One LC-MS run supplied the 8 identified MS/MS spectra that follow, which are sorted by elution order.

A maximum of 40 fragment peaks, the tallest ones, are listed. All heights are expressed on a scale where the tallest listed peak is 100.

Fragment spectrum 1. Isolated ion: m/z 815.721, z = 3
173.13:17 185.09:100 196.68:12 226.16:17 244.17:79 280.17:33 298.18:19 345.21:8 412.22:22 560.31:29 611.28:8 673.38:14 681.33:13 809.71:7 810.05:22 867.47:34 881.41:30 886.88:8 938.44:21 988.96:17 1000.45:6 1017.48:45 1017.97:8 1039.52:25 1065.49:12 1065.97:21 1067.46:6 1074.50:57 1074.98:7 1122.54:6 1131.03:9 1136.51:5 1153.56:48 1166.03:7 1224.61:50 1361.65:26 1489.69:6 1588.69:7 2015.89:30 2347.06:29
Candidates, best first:
1. PSINGTNGTNGAHANGDGHINTTPK: secure
Mods: none
Molecular formula: C99H157N35O38
Bond coverage: 17 of 24
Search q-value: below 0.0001
From protein: inositol-3-phosphate synthase (SMACR_06543, A0A8S8ZXD5)
Identified fragments: 185.09 b2, 244.17 y2, 1074.50 y22(2+), 1224.61 y12, 1153.56 y11, 1017.48 y21(2+), 867.47 y8, 280.17 b3-18, 2015.89 y21-18, 881.41 y18(2+), 560.31 y5, 1361.65 y13, 1039.52 y10, 810.05 prec-17(3+), 412.22 b4, 938.44 y19(2+), 1065.97 y22-17(2+), 298.18 b3, 988.96 y20(2+), 226.16 y2-18, 673.38 y6, 681.33 y13(2+), 1065.49 y22-18(2+), 1131.03 y23(2+), 345.21 y3, 886.88 b19(2+), 611.28 b13(2+), 809.71 prec-18(3+), 1166.03 y24-17(2+), 1000.45 b21(2+), 1067.46 b12-17, 1489.69 y15, 1122.54 y23-17(2+), 1136.51 y11-17

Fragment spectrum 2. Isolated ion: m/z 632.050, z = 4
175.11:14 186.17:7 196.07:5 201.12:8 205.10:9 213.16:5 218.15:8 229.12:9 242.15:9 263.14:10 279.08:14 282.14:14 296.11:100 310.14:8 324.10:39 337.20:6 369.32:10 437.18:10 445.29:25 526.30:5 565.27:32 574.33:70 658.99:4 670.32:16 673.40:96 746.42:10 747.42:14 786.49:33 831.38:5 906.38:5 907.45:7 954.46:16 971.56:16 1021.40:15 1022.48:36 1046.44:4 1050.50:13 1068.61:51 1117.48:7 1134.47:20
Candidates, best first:
1. C(cam)YIDSGC(cam)NKEETPGQIVEAAKR: probable
Mods: carbamidomethylation on C1 and carbamidomethylation on C7
Molecular formula: C104H169N31O38S2
Bond coverage: 8 of 21
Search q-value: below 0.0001
From protein: Uncharacterized protein (SMACR_03765, A0A8S8ZII6)
Identified fragments: 296.11 a2, 673.40 y6, 574.33 y5, 1068.61 y10, 324.10 b2, 786.49 y7, 445.29 y4, 971.56 y9, 437.18 b3, 242.15 internal QI, 229.12 internal ID, 201.12 internal ID-28, 337.20 y6(2+), 213.16 internal IV, 526.30 y10-17(2+)

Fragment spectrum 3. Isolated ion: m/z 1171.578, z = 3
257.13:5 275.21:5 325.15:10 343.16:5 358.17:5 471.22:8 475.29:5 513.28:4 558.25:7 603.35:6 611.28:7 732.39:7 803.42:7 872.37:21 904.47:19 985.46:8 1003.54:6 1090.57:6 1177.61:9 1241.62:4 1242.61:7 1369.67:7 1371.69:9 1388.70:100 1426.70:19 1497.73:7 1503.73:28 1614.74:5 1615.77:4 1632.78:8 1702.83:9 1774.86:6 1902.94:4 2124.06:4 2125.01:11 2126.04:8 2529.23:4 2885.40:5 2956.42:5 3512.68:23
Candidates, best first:
1. (ac)-ATQQSANELKQQGAIEAAQDPNSSVTAEQAEKK: secure
Mods: acetylation on the N-terminus
Molecular formula: C144H238N44O58
Bond coverage: 21 of 32
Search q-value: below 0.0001
From protein: Tricalbin (SMACR_02980, A0A8S8ZX74)
Identified fragments: 1388.70 y13, 1503.73 y14, 872.37 b8, 1426.70 b13, 904.47 y8, 2125.01 b20, 325.15 b3-18, 1702.83 y16, 1371.69 y13-17, 1177.61 y11, 2126.04 y21-18, 471.22 b4, 985.46 b9, 803.42 y7, 732.39 y6, 1497.73 b14, 1369.67 b12, 611.28 b6-18, 558.25 b5, 603.35 y5, 1003.54 y9, 1090.57 y10, 358.17 internal TQQ, 475.29 y4, 257.13 internal QQ, 1614.74 y15-17, 343.16 b3, 275.21 y2, 1241.62 b11

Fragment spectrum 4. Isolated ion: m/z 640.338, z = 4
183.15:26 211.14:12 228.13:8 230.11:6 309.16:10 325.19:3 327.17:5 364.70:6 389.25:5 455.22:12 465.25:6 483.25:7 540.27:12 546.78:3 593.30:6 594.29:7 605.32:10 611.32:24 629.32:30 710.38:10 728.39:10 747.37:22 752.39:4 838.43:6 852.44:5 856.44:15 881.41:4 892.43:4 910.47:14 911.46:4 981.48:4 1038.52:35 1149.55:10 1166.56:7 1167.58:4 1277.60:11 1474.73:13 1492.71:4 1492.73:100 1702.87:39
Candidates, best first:
1. QTIQSAVQPLPTQQGAGTFSENKK: secure
Mods: none
Molecular formula: C110H180N32O38
Bond coverage: 12 of 23
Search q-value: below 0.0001
From protein: Linoleate diol synthase (SMACR_09193, A0A8S9A3N1)
Identified fragments: 1492.73 y14, 1702.87 y16, 1038.52 y10, 629.32 b6, 183.15 internal PL-28, 611.32 b6-18, 856.44 b8, 910.47 y8, 1474.73 y14-18, 211.14 internal PL, 540.27 b5-18, 455.22 internal PTQQ, 1277.60 y12-17, 710.38 b7-18, 1149.55 y11-17, 605.32 y5, 728.39 b7, 309.16 internal PTQ-18, 228.13 internal VQ, 1166.56 y11, 838.43 b8-18, 230.11 b2, 389.25 y3, 327.17 internal PTQ, 752.39 y6, 981.48 y9, 325.19 b3-18

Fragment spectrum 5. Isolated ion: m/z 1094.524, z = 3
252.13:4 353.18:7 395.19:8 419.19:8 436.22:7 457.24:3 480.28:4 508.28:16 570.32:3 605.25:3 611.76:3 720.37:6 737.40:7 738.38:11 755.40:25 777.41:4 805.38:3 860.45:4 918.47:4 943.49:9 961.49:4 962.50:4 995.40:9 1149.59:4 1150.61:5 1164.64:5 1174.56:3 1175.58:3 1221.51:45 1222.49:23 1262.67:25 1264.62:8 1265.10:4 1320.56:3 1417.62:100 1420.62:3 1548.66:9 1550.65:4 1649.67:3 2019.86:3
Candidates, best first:
1. LGSQALGQPPAEIPTATTMPVPEFNEADEDR: probable
Mods: none
Molecular formula: C141H221N37O51S
Bond coverage: 12 of 30
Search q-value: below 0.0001
From protein: Protein phosphatase methylesterase 1 (SMACR_00231, A0A8S9A1D1)
Identified fragments: 1417.62 y12, 1221.51 y10, 1262.67 b13, 755.40 b8, 508.28 internal PPAEI, 738.38 b8-17, 995.40 y8, 1548.66 y13, 395.19 internal PPAE, 419.19 y3, 737.40 b8-18, 1150.61 b12 isotope, 1149.59 b12, 1320.56 y11, 605.25 y5, 457.24 b5, 570.32 b6, 2019.86 y18

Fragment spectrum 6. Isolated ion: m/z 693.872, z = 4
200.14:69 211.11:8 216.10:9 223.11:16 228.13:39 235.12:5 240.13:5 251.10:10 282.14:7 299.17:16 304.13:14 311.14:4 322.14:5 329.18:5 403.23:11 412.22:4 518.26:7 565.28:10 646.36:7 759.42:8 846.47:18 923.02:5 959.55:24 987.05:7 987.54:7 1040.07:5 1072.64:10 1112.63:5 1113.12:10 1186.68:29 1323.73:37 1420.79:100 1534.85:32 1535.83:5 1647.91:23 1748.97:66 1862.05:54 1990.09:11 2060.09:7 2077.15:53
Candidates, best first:
1. NLASYFSQLTINPHNILSLKDVER: secure
Mods: none
Molecular formula: C124H198N34O38
Bond coverage: 18 of 23
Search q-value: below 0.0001
From protein: Amidase domain-containing protein (SMACR_00502, A0A8S9A442)
Identified fragments: 1420.79 y12, 200.14 a2, 1748.97 y15, 1862.05 y16, 2077.15 y18, 228.13 b2, 1323.73 y11, 1534.85 y13, 1186.68 y10, 959.55 y8, 1647.91 y14, 846.47 y7, 299.17 b3, 223.11 internal SY-28, 304.13 internal ASY-18, 403.23 y3, 1990.09 y17, 1072.64 y9, 251.10 internal SY, 216.10 internal SQ, 759.42 y6, 211.11 b2-17, 987.05 y17-17(2+), 646.36 y5, 518.26 y4, 2060.09 y18-17, 282.14 b3-17, 322.14 internal ASY, 235.12 internal PH, 329.18 internal SQL, 923.02 y16-17(2+), 311.14 internal YF

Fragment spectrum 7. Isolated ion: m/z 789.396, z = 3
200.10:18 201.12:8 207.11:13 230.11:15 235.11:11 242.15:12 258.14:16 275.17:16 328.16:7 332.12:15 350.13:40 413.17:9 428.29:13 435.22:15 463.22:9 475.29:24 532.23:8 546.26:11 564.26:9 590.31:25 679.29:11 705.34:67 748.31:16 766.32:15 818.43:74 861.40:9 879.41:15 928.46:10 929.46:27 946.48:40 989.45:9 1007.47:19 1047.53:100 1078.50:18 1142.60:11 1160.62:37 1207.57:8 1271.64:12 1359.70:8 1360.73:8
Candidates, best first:
1. FSDLTDSLQAQLTQIDDSIQK: secure
Mods: none
Molecular formula: C101H164N26O39
Bond coverage: 17 of 20
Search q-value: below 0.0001
From protein: Uncharacterized protein (SMACR_09052, A0A8S8ZI21)
Identified fragments: 1047.53 y9, 818.43 y7, 705.34 y6, 946.48 y8, 350.13 b3, 1160.62 y10, 929.46 y8-17, 590.31 y5, 475.29 y4, 1007.47 b9, 1078.50 b10, 200.10 internal QA, 275.17 y2, 748.31 b7-18, 258.14 y2-17, 332.12 b3-18, 766.32 b7, 879.41 b8, 435.22 a4, 230.11 internal TQ, 207.11 a2, 1271.64 y11-17, 242.15 internal LQ, 546.26 b5-18, 679.29 b6, 235.11 b2, 1142.60 y10-18, 928.46 y8-18, 861.40 b8-18, 564.26 b5, 463.22 b4, 989.45 b9-18, 201.12 internal SL, 328.16 internal QAQ

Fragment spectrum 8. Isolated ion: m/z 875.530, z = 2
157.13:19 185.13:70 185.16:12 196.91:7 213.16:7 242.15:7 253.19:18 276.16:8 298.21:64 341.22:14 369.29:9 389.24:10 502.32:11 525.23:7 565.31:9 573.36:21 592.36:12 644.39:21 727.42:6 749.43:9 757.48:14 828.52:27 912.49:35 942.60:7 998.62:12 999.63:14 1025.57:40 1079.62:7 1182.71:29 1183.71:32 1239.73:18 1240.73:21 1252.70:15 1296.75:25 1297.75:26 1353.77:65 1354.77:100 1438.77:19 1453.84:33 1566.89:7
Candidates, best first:
1. IAIVGGGPSGLALAALLEK: secure
Mods: none
Molecular formula: C80H140N20O23
Bond coverage: 14 of 18
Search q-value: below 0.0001
From protein: FAD-binding domain-containing protein (SMACR_07205, A0A8S8ZFW2)
Identified fragments: 1354.77 y15 isotope, 185.13 b2, 1353.77 y15, 298.21 b3, 1183.71 y12 isotope, 1182.71 y12, 828.52 y8, 1297.75 y14 isotope, 1296.75 y14, 573.36 y5, 644.39 y6, 1240.73 y13 isotope, 157.13 a2, 1239.73 y13, 757.48 y7, 341.22 internal AIVG, 998.62 y10, 185.16 internal IV-28, 502.32 y4, 389.24 y3, 276.16 y2, 213.16 internal IV, 242.15 internal GLA
Likely also present: AIQGENIIYALSGFVR, charge 2, m/z 875.98; its peaks: 565.31 y5, 749.43 y7, 912.49 y8, 1025.57 y9, 1252.70 y11, 1438.77 y13

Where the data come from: Organism: Sordaria macrospora. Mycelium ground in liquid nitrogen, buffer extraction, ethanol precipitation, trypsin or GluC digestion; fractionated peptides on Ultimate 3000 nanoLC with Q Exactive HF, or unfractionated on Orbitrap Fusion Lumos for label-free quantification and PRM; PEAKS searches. Sample details: strain: R19027 (wild type); genotype: wild type; genome: PRJNA391581; material: mycelium; time: 7 days; medium: BMM liquid medium; method: trypsin digestion, pH 8. For digestion, trypsin was used.